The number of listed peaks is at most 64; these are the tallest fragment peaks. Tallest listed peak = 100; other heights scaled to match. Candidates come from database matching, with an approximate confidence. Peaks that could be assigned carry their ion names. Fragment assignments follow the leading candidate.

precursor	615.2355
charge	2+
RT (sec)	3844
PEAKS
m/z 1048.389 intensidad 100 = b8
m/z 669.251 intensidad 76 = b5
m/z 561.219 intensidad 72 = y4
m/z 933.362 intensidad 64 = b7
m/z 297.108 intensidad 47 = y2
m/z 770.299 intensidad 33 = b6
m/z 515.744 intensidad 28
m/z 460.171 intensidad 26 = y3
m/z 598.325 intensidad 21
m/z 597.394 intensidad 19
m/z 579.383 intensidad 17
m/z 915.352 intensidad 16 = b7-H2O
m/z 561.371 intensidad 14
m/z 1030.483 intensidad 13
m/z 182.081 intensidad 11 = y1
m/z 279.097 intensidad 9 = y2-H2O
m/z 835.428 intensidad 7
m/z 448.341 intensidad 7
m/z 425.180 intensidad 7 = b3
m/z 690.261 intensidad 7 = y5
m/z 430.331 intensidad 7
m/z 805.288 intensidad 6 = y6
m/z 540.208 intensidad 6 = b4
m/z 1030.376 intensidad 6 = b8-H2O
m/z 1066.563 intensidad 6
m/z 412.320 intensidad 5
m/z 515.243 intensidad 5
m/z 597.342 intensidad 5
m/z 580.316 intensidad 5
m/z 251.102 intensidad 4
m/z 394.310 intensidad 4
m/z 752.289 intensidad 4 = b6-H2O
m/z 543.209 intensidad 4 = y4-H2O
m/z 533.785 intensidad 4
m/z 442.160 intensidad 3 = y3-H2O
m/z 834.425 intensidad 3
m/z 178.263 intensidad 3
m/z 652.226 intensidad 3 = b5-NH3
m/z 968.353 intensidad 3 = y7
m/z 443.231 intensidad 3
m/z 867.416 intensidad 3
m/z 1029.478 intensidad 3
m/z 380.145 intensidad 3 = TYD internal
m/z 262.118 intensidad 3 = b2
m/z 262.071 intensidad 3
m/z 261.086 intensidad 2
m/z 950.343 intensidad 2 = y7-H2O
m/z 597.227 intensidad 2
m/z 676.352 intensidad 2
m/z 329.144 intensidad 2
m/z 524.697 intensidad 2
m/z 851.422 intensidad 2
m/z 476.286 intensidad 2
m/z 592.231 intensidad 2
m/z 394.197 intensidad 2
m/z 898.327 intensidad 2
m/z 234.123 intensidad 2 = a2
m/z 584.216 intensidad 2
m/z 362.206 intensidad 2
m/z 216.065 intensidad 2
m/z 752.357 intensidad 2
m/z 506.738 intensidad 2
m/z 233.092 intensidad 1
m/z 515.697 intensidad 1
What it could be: {"NFYDETYDY": 0.99}
Formula: C57H68N10O21 | Theoretical neutral mass: 1228.4560 Da | Share of listed intensity explained: 70% | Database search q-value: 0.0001 | Protein match: Heterogeneous nuclear ribonucleoprotein K (HNRNPK, P61978) | Residues: 228-236 | Species: Homo sapiens

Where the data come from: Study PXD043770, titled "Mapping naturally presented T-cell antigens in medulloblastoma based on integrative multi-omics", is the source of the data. The analysed material came from Homo sapiens. Sample details: material: brain tumor tissue; clinical group: medulloblastoma; extract: HLA class I immunoprecipitation (W6/32). These are peptides measured without any protease digest. Mass spectrometer Orbitrap Fusion Lumos, fragmentation CID.